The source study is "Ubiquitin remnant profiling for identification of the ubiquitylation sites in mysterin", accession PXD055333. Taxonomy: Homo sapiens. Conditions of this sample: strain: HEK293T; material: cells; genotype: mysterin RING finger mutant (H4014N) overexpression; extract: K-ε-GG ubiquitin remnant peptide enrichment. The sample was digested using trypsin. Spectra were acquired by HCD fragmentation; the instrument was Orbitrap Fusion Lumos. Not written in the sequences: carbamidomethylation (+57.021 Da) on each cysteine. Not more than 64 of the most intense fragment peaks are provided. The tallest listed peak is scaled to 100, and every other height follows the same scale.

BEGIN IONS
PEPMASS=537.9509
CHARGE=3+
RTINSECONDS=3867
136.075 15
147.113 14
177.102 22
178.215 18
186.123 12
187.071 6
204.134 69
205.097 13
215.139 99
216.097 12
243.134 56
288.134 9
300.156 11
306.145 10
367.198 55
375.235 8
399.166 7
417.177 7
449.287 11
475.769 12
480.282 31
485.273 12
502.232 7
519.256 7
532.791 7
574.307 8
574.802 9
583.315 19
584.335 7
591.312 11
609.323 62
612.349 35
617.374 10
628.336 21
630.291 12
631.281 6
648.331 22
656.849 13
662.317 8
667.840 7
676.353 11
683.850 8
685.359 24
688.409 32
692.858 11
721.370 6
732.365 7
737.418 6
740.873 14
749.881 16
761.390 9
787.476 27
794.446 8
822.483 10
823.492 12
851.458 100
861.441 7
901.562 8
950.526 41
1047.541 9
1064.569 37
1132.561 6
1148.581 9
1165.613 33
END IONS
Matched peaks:
imm Y: 136.075
y1: 147.113
internal-GF-CO: 177.102
y2-H2O: 186.123
internal-EG: 187.071
y2: 204.134
internal-GF: 205.097
a2: 215.139
internal-TN: 216.097
b2: 243.134
internal-GFT-H2O: 288.134
b3: 300.156
internal-GFT: 306.145
y3: 367.198
y7²⁺: 475.769
y4: 480.282
internal-K(gg)EL: 485.273
y8²⁺: 532.791
y9-H2O²⁺: 574.307
y9-NH3²⁺: 574.802
y9²⁺: 583.315
y5-H2O: 591.312
y5: 609.323
y10-NH3²⁺: 648.331
y10²⁺: 656.849
b6: 662.317
y11-H2O²⁺: 676.353
y11²⁺: 685.359
y12-H2O²⁺: 740.873
y12²⁺: 749.881
b7: 761.390
y6: 851.458
y7: 950.526
y8-NH3: 1047.541
y8: 1064.569
b9: 1132.561
y9: 1165.613
Best match: IEGFTNVK(gg)ELYGK
Posterior probability: 99%
Other candidates: n/a
Modified residues: a diglycine remnant of ubiquitin on K8
Chemical formula: C73H114N18O23
Theoretical neutral mass: 1610.8304 Da
Precursor mass error: +0.3 ppm
Backbone bonds with an ion: 12 of 12
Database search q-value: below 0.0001
From protein: PDZ domain-containing protein GIPC1 (GIPC1, O14908)